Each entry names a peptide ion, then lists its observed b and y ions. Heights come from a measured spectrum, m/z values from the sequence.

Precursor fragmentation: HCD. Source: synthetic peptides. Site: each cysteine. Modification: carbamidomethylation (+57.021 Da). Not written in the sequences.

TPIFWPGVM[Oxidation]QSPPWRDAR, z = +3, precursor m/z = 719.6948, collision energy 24
175.119;14 y1
199.108;9 b2
246.156;18 y2
312.192;17 b3
459.260;16 b4
645.340;29 b5
703.363;15 y5
756.872;100 y13²⁺
799.414;14 b7
800.416;7 y6
849.912;56 y14²⁺
923.446;68 y15²⁺
956.464;19 b16²⁺
979.988;31 y16²⁺
984.501;14 y8

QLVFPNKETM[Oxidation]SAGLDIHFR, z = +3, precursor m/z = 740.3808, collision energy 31
175.119;50 y1
242.150;36 b2
322.187;7 y2
341.218;30 b3
459.246;14 y3
572.330;36 y4
687.357;28 y5
760.880;7 y13²⁺
800.441;5 y6
857.463;58 y7
866.428;100 y15²⁺
928.500;18 y8
939.962;39 y16²⁺
989.496;19 y17²⁺
1015.532;27 y9
1263.615;6 y11

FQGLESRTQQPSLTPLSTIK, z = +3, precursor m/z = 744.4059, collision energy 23
147.113;4 y1
260.197;3 y2
276.134;47 b2
333.156;8 b3
361.245;2 y3
446.240;7 b4
448.277;2 y4
524.265;4 b9²⁺
528.819;23 y10²⁺
575.282;2 b5
588.294;41 b10²⁺
636.820;2 b11²⁺
658.413;8 y6
680.336;9 b12²⁺
736.878;6 b13²⁺
759.461;10 y7
787.402;7 b14²⁺
828.968;13 y15²⁺
893.489;25 y16²⁺
950.031;6 y17²⁺
959.577;3 y9
978.542;100 y18²⁺
1047.522;6 b9
1056.630;27 y10
1175.580;12 b10

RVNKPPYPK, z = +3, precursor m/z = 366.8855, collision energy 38
147.113;39 y1
244.166;100 y2
301.171;15 y5²⁺
370.220;23 b3
498.315;35 b4
504.282;16 y4

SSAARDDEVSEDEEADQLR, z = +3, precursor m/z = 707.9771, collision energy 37
175.071;8 b2
175.119;33 y1
288.203;12 y2
416.262;47 y3
416.675;3 b8²⁺
473.247;4 b5
531.289;35 y4
588.274;3 b6
602.326;62 y5
703.301;36 b7
731.368;49 y6
832.343;100 b8
860.411;28 y7
931.412;36 b9
974.430;6 y17²⁺
975.438;40 y8
1018.444;14 b10
1104.480;11 y9
1147.486;8 b11
1191.512;18 y10
1262.513;10 b12
1391.556;3 b13

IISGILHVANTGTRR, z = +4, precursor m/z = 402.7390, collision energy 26
175.119;4 y1
227.175;9 b2
259.144;2 y7³⁺
295.672;1 y5²⁺
337.853;17 y9³⁺
352.694;2 y6²⁺
371.229;3 b4
375.548;16 y10³⁺
388.212;12 y7²⁺
413.242;7 y11³⁺
432.249;15 y12³⁺
437.746;31 y8²⁺
461.260;100 y13³⁺
498.955;9 y14³⁺
506.276;65 y9²⁺
562.818;53 y10²⁺
590.337;1 y5
619.360;6 y11²⁺
639.364;1 b13²⁺
647.871;21 y12²⁺
691.387;39 y13²⁺
775.417;2 y7
874.485;1 y8

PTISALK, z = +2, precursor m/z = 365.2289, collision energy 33
147.113;92 y1
199.108;50 b2
260.197;54 y2
331.234;30 y3
399.224;11 b4
418.266;72 y4
531.350;51 y5
632.398;100 y6

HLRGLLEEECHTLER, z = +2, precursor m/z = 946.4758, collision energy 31
175.119;100 y1
251.150;37 b2
407.251;50 b3
738.357;29 b12²⁺
815.383;31 y6
821.404;47 y13²⁺
859.420;34 b14²⁺
944.425;35 y7
1428.679;25 y11
1485.700;43 y12
1717.833;29 b14

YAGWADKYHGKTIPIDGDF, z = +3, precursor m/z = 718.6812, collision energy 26
166.086;100 y1
235.108;51 b2
281.113;38 y2
600.306;14 y11²⁺
746.373;47 b13²⁺
838.918;27 y15²⁺
851.441;37 b15²⁺
908.954;48 b16²⁺
937.465;23 b17²⁺
960.468;81 y17²⁺
994.979;92 b18²⁺
995.987;40 y18²⁺

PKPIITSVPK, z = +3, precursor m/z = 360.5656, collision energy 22
147.113;6 y1
215.637;1 y4²⁺
218.650;2 b4²⁺
226.155;16 b2
244.166;77 y2
266.160;25 y5²⁺
275.192;13 b5²⁺
322.703;4 y6²⁺
323.208;2 b3
325.715;3 b6²⁺
343.234;13 y3
369.231;2 b7²⁺
418.766;7 b8²⁺
427.771;4 y8²⁺
430.266;49 y4
436.292;13 b4
491.818;5 y9²⁺
531.314;100 y5
549.376;8 b5
644.398;7 y6
650.424;2 b6
737.456;3 b7
836.524;2 b8
854.535;1 y8